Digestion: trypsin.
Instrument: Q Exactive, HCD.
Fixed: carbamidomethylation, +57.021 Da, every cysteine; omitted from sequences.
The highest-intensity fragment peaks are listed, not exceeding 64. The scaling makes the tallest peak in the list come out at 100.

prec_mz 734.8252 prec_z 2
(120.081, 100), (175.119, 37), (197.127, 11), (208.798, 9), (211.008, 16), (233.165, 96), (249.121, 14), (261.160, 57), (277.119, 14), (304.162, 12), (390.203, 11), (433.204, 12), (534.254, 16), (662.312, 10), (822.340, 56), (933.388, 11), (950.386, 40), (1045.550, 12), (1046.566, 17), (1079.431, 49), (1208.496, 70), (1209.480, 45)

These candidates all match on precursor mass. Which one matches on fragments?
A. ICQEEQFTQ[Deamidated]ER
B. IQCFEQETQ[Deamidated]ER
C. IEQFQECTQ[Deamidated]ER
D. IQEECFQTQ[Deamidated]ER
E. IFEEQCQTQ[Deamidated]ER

The answer is E. b and y ions matched in the spectrum: 4 for A, 4 for B, 4 for C, 5 for D and 11 for E.

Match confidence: high, 98%
Peak assignments: 175.119: y1 | 304.162: y2 | 433.204: y3 | 534.254: y4 | 662.312: y5 | 822.340: y6 | 950.386: y7 | 1079.431: y8 | 1208.496: y9 | 261.160: b2 | 390.203: b3 | 933.388: y7-17 | 233.165: a2 | 249.121: int. FE-28 | 277.119: int. FE | 120.081: F immonium